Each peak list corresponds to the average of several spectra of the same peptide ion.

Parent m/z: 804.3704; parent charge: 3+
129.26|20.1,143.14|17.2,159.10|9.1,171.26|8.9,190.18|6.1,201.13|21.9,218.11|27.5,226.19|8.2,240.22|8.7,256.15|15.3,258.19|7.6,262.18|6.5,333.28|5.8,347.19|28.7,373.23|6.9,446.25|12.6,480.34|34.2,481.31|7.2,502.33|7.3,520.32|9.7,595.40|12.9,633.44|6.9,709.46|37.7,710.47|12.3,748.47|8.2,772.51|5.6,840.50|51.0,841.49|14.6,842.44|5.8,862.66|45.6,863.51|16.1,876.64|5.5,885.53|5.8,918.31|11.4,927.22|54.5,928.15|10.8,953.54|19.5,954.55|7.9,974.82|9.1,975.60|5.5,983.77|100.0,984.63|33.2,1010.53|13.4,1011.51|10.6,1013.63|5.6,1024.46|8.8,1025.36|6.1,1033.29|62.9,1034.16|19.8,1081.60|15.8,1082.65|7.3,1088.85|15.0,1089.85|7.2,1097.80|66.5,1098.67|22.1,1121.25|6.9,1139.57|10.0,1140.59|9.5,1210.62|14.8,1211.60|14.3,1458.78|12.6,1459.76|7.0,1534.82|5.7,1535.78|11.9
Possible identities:
- GC(cam)EVIEIRDEEGALMNDFTGR, probability 0.99
Mods: carbamidomethylation on C2
Formula: C99H159N29O37S2
Calculated mass: 2410.0893 Da
Bonds covered: 13 of 20
Assignments: 190.18 a2 | 201.13 b2-17 | 218.11 b2 | 333.28 y3 | 347.19 b3 | 446.25 b4 | 480.34 y4 | 481.31 y4 M+1 | 595.40 y5 | 709.46 y6 | 710.47 y6 M+1 | 840.50 y7 | 841.49 y7 M+1 | 862.66 y15^2 | 927.22 y16^2 | 953.54 y8 | 954.55 y8 M+1 | 983.77 y17^2 | 1033.29 y18^2 | 1081.60 y10 | 1082.65 y10 M+1 | 1097.80 y19^2 | 1210.62 y11 | 1211.60 y11 M+1 | 1458.78 b13 | 1459.76 b13 M+1

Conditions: The sample under study is from Zea mays. Note that fragmentation was by HCD. Expect fragment mass errors of up to 0.5 m/z.